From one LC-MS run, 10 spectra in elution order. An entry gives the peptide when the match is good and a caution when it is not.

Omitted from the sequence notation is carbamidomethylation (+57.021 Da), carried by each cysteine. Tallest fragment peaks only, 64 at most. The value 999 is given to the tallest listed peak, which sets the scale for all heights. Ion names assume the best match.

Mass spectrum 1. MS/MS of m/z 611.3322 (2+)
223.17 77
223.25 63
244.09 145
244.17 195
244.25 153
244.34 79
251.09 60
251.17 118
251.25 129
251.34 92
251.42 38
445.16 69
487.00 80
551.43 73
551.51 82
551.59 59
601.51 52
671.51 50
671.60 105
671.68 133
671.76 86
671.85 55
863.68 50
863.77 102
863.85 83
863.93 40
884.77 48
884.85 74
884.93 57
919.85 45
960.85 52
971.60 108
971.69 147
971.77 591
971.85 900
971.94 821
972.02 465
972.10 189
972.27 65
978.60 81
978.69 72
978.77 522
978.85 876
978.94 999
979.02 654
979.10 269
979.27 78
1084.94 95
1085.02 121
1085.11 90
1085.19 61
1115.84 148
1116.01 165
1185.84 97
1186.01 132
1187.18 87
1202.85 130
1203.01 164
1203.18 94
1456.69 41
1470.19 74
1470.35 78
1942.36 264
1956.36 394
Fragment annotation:
  223.25 a2
  244.17 y2
  251.25 b2
  551.51 b5
  671.68 y6
  863.77 b8
  884.85 y8
  960.85 b9-H2O
  971.85 y9
  978.94 b9
  1085.02 y10
Possible sequences: {"HISNVALQDPK": "favoured, 75%", "none of these": "outside chance, 25%"}

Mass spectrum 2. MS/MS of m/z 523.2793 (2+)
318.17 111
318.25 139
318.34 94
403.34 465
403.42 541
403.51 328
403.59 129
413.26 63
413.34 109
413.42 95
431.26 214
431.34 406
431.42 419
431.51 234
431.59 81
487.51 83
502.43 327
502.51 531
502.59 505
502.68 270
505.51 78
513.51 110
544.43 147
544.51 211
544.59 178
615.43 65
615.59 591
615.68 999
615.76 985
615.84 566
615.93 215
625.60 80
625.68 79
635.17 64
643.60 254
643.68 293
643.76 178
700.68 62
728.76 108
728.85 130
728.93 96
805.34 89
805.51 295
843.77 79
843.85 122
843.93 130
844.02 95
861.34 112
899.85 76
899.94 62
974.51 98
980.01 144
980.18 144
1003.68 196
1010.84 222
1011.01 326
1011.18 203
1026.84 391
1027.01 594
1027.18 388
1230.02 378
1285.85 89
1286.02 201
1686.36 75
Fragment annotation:
  318.25 b3
  403.42 y5
  413.34 b4-H2O
  431.42 b4
  502.51 y6
  544.51 b5
  615.68 y7
  625.60 b6-H2O
  643.68 b6
  700.68 b7
  728.85 y8
  843.93 y9
  899.85 b10
Possible sequences: {"N(+0.98)SDIIVGGAAK": "favoured, 80%", "none of these": "outside chance, 20%"}

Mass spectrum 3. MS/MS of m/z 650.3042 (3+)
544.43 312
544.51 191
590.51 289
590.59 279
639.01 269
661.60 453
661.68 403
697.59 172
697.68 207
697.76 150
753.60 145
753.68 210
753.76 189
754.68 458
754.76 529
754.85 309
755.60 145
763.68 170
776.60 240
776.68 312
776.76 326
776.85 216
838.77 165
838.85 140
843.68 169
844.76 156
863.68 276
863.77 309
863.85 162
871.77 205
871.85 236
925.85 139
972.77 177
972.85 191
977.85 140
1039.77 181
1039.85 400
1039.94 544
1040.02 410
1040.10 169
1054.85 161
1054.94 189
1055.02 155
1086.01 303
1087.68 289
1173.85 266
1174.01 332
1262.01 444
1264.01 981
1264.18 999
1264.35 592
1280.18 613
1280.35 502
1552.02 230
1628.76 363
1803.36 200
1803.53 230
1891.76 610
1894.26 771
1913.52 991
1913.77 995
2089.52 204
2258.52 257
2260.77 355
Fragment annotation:
  590.51 y5
  661.60 y6
  776.76 y7
  843.68 b7
  863.77 y8
  972.85 b8
  977.85 y9
  1174.01 b10
Possible sequences: {"IKEELDDENSDASQLDK": "favoured, 70%", "none of these": "outside chance, 30%"}

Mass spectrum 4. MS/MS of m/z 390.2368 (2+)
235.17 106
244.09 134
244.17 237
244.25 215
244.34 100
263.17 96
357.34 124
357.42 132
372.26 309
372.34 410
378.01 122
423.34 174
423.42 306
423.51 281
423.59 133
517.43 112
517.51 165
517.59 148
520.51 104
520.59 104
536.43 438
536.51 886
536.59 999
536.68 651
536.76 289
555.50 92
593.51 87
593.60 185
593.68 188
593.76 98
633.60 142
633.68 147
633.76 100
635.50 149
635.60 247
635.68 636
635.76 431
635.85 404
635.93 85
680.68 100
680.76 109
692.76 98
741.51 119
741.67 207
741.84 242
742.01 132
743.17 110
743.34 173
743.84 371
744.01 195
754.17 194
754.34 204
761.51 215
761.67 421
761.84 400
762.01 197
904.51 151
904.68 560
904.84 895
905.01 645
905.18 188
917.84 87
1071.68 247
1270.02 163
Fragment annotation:
  244.17 b3
  357.42 b4
  423.42 y3
  520.59 b5
  536.59 y4
  633.68 b6
  635.68 y5
  692.76 y6
Possible sequences: {"SGVLYIK": "probable, 90%"}

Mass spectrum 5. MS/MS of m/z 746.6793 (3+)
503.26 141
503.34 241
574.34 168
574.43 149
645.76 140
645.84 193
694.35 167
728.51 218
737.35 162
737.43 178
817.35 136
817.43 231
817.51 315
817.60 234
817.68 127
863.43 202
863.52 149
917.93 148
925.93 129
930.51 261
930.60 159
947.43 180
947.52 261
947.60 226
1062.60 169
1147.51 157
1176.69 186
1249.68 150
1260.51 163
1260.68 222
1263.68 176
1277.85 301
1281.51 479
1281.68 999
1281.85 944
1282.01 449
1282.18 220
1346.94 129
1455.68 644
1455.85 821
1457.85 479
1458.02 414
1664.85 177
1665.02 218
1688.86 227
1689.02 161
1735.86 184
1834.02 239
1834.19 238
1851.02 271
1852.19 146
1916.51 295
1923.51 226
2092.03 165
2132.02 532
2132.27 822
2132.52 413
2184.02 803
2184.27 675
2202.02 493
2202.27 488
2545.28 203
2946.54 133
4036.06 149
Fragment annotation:
  503.34 y4
  574.34 y5
  645.84 b11-H2O^2
  817.51 y7
  863.43 b7
  925.93 b16^2
  930.51 y8
  1665.02 b14
  1688.86 y15
  1735.86 b15
  1851.02 b16
  1852.19 b16 13C
  2092.03 b18
Possible sequences: {"EEQYGQQSQTELNEADIQK": "favoured, 75%", "none of these": "outside chance, 25%"}

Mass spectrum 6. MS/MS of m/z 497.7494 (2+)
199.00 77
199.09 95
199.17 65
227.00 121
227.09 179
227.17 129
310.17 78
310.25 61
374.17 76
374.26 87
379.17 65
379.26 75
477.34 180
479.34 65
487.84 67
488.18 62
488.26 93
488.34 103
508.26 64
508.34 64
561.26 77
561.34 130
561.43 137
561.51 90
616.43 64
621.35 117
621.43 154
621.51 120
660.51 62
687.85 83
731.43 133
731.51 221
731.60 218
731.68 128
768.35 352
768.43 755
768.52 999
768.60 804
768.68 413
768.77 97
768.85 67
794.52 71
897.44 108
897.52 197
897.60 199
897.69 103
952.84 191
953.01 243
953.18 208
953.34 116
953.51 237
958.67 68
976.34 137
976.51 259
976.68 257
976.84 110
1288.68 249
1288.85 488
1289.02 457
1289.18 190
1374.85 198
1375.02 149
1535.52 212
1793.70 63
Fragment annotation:
  199.09 a2
  227.09 b2
  374.26 b3
  379.26 y3
  508.34 y4
  616.43 b5
  621.43 y5
  768.52 y6
  897.60 y7
Possible sequences: {"PEFIEMTK": "probable, 85%", "none of these": "outside chance, 15%"}

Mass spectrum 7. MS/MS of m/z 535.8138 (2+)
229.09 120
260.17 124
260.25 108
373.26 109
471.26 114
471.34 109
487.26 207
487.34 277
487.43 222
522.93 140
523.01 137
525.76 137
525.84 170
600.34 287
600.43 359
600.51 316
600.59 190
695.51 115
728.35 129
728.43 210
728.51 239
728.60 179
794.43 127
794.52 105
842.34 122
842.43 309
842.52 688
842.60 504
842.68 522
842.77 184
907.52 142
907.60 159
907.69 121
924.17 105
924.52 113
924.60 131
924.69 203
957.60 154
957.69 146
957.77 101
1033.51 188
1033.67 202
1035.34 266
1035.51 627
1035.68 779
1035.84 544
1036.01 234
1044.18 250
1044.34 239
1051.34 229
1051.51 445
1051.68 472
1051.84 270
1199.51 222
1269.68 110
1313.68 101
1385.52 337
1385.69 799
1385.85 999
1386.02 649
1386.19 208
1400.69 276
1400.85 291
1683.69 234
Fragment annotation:
  229.09 b2
  260.17 y2
  373.26 y3
  471.26 b4
  487.34 y4
  600.43 y5
  728.51 y6
  794.43 b7-NH3
  842.52 y7
  907.60 b8-NH3
  924.69 b8
  957.60 y8
Possible sequences: {"LDNQLNLLK": "probable, 90%"}

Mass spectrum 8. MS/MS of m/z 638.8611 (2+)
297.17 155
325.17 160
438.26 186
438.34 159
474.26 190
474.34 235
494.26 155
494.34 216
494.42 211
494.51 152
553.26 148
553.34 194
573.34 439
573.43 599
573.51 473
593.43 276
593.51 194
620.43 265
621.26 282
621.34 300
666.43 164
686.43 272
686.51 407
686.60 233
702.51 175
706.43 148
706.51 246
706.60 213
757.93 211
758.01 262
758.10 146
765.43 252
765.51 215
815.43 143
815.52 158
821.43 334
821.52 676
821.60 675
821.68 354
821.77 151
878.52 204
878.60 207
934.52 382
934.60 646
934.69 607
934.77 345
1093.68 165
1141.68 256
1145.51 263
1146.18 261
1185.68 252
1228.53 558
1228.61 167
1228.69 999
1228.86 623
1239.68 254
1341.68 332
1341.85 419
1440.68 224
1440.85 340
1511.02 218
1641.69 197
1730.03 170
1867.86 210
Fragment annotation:
  325.17 b4-H2O
  438.26 b5-H2O
  494.34 y4
  553.34 b6-H2O
  593.43 y5
  666.43 b7-H2O
  706.51 y6
  765.43 b8-H2O
  821.52 y7
  878.60 b9-H2O
  934.60 y8
Possible sequences: {"EGGVLDLVLYAK": "probable, 90%"}

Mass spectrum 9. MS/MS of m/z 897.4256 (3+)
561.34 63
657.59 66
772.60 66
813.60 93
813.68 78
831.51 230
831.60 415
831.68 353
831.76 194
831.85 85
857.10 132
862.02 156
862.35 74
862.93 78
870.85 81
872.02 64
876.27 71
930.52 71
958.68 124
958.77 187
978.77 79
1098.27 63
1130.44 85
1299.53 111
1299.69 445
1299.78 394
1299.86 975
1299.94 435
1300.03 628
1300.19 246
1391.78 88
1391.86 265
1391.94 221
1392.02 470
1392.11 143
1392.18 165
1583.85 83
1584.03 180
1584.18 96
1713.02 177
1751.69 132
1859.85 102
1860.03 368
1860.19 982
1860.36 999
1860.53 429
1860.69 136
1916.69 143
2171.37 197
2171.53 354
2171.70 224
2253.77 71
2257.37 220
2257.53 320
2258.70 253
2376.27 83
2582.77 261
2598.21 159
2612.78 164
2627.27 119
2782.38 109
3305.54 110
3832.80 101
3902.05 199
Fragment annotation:
  657.59 y7
  772.60 y8
  813.60 b8-H2O
  831.60 b8
  857.10 y16^2
  930.52 y17^2
  958.77 y9
  978.77 b9
  1299.86 y12
  1392.02 b13
  1584.03 y15
  1713.02 y16
  1860.19 y17
  2171.37 y20
Possible sequences: {"FADVSPTIFEGNIPDEWDGLDAGPK": "probable, 90%"}

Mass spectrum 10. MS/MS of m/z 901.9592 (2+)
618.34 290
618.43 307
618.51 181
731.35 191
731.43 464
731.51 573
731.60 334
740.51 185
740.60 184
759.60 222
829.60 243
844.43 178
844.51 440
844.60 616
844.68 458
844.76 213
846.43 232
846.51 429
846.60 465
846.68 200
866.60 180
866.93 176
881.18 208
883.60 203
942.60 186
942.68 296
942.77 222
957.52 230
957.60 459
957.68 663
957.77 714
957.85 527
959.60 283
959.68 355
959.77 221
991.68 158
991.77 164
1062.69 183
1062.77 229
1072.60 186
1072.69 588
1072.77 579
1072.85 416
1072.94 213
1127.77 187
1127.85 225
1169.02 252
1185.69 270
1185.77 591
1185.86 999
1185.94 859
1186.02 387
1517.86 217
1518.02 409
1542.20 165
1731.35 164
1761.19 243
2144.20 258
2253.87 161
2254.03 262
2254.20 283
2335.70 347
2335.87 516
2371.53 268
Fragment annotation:
  618.43 y5
  731.51 y6
  829.60 b7-NH3
  844.60 y7
  846.60 b7
  942.68 b8-NH3
  957.77 y8
  959.68 b8
  1072.69 b9
  1185.86 b10
  1542.20 b13
Possible sequences: {"IDFENNILLLDQIQD": "uncertain, 45%", "none of these": "uncertain, 55%"}

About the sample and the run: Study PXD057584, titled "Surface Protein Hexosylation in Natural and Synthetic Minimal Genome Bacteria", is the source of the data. The study's record names Mycoplasmoides genitalium G37 and Mycoplasma mycoides subsp. capri str. GM12. The study tests whether the surface protein hexosylation system, which uses hexoses cleaved from exogenous oligosaccharides, is conserved in minimal-genome mycoplasmas, including the synthetic minimal bacterium JCVI-Syn3A. Membrane-enriched proteins were digested and analysed by LC-MS/MS to find hexosylated peptides and sites. Conditions of this sample: strain: JCVI-Syn3A; material: membrane-enriched cell fraction; genotype: synthetic minimal genome; medium: SP4 medium with 3 mg/mL maltose; time: stationary phase; extract: trypsin/Lys-C digest, C18 cleanup. The protein sample was treated with trypsin for digestion. The instrument used was LTQ Orbitrap Velos Pro. Fragment masses are of low resolution, good to about 0.5 m/z.